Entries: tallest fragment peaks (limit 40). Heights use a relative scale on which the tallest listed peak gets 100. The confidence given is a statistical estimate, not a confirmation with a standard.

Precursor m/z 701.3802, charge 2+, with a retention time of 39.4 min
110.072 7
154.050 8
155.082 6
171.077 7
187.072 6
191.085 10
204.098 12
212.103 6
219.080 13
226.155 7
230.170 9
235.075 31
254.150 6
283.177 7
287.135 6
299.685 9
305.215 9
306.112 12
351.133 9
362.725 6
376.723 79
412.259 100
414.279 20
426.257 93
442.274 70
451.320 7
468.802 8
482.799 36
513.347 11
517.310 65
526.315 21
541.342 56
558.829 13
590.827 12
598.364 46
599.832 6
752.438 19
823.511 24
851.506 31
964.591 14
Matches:
1. (+304.21)-HVGPGVLSM(+15.99)AN (0.99)
PTMs: a TMTpro tag on the N-terminus and oxidation on M9
Elemental formula: C54[13C]7H101N15[15N]2O18S
Intensity explained: 80%
From protein: Peptidyl-prolyl cis-trans isomerase F, mitochondrial (PPIF, P30405)
Protein positions: 134-144
Taxon: Homo sapiens
Precursor neutral mass: 1400.746 Da
Termini: one end was not made by the enzyme
Peak assignments: [(204.098, "y2"), (351.133, "y3"), (442.274, "b1"), (541.342, "b2"), (598.364, "b3"), (752.438, "b5"), (376.723, "b5(2+)"), (851.506, "b6"), (426.257, "b6(2+)"), (964.591, "b7"), (482.799, "b7(2+)"), (526.315, "b8(2+)"), (599.832, "b9(2+)"), (187.072, "y2-17"), (287.135, "y3-64"), (517.310, "b8-18(2+)"), (590.827, "b9-18(2+)"), (414.279, "a1"), (513.347, "a2"), (823.511, "a6"), (155.082, "internal-GP"), (191.085, "internal-M(+15.99)A-28"), (212.103, "internal-GPG"), (219.080, "internal-M(+15.99)A"), (235.075, "internal-SM(+15.99)"), (254.150, "internal-VGP"), (306.112, "internal-SM(+15.99)A"), (110.072, "immonium H"), (305.215, "tag ion")]

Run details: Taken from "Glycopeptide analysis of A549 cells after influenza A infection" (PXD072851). Recorded for this sample: organism: Homo sapiens; influenza A virus; strain: A549; material: cells; fraction: F13. The digestion used trypsin. Fragmentation = HCD.